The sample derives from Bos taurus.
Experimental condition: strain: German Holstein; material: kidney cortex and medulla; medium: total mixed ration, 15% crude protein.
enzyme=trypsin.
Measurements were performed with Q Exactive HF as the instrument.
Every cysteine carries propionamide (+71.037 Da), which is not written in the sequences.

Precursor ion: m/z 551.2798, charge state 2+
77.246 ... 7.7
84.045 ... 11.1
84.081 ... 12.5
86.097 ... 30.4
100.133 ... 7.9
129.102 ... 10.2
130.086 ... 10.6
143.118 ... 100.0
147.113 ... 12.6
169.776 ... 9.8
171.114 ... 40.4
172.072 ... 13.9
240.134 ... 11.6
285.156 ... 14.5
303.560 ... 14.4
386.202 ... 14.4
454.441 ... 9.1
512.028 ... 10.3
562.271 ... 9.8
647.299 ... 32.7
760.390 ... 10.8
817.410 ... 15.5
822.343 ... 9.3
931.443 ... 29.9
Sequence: AVNGLNEEQK - 99%
Explained intensity: 80% | Source protein: Isovaleryl-CoA dehydrogenase, mitochondrial (IVD, Q3SZI8) | Measured neutral mass: 1100.545 Da | Specificity: one end was not made by the enzyme | Residues whose order the peaks leave open: A1-V2, N6-Q9
Fragment matches: a2 at 143.12, b2 at 171.11, y5 at 647.30, Imm-L/I at 86.10, y8 at 931.44, y7 at 817.41, b3 at 285.16, y3-H2O at 386.20, internal-NG at 172.07, y1 at 147.11, Imm-K-NH3 at 84.08, Imm-E-H2O at 84.05, y6 at 760.39, y1-NH3 at 130.09, y1-H2O at 129.10